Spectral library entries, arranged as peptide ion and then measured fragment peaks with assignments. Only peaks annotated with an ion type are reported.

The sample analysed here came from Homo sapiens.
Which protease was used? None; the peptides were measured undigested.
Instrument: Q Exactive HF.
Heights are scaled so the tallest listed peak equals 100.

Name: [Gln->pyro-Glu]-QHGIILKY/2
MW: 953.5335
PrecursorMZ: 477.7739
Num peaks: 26
84.044 2 a1
84.081 69 immonium K-NH3
86.097 44 immonium L/I
101.108 4 immonium K
110.071 9 immonium H
136.075 40 immonium Y
171.113 3 internal GI
182.081 29 y1
199.180 3 internal II-CO
221.103 44 a2
227.175 3 internal II
242.186 17 internal LK
249.097 55 b2
278.123 3 a3
284.196 15 internal GII
293.149 8 y2-NH3
306.119 56 b3
310.175 28 y2
391.208 78 a4
419.202 100 b4
423.258 5 y3
504.291 15 a5
514.273 3 b5-H2O
532.286 42 b5
536.342 2 y4
645.369 3 b6
Confidence: 99%

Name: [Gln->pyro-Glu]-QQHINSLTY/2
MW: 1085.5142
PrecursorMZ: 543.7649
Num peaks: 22
84.045 14 a1
86.097 100 immonium L/I
87.056 9 immonium N
101.071 6 immonium Q
110.072 23 immonium H
136.076 54 immonium Y
173.128 9 internal SL-CO
182.081 62 y1
187.145 7 internal LT-CO
197.128 6 internal LT-H2O
201.124 6 internal SL
215.140 6 internal LT
265.118 8 y2-H2O
283.129 18 y2
346.159 7 b6^2
349.163 5 a3
377.157 41 b3
462.244 15 a4
490.241 23 b4
604.284 10 b5
673.301 19 b6-H2O
691.313 23 b6
Confidence: 99%

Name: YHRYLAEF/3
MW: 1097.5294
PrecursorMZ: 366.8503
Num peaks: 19
84.045 45 immonium E-H2O
86.097 18 immonium L/I
102.056 16 immonium E
110.072 5 immonium H
120.081 100 immonium F
136.076 26 immonium Y
166.087 25 y1
273.136 1 a2
277.118 2 y2-H2O
301.130 3 b2
310.652 5 b4^2
402.711 6 b6^2
457.231 5 b3
570.318 2 internal HRYL
620.297 4 b4
705.386 3 a5
733.384 4 b5
776.419 3 a6
804.415 3 b6
Confidence: 99%

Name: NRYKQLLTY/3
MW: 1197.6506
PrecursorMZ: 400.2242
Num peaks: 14
84.045 14 immonium Q-NH3
84.081 24 immonium K-NH3
86.097 53 immonium L/I
101.071 7 immonium Q
136.076 100 immonium Y
182.081 27 y1
254.127 3 b2-NH3
271.151 5 b2
283.129 3 y2
336.681 3 b5-H2O^2
345.686 3 b5^2
402.225 4 b6^2
562.308 5 b4
690.369 3 b5
Confidence: 99%

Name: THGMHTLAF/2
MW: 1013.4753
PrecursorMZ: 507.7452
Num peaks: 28
74.061 25 a1
86.097 100 immonium L/I
110.072 61 immonium H
120.081 29 immonium F
166.086 40 y1
167.093 13 internal HG-CO
185.129 5 internal LA
187.144 10 internal TL-CO
195.088 15 internal HG
211.120 5 a2
215.138 5 internal TL
221.104 7 b2-H2O
237.122 14 y2
239.114 38 b2
273.615 6 b5-H2O^2
282.621 38 b5^2
296.136 8 b3
324.139 48 b6-H2O^2
326.128 10 internal HGM
333.145 47 b6^2
380.681 7 b7-H2O^2
389.687 7 b7^2
399.179 5 a4
409.166 6 b4-H2O
427.177 12 b4
564.232 17 b5
647.273 13 b6-H2O
665.281 12 b6
Confidence: 99%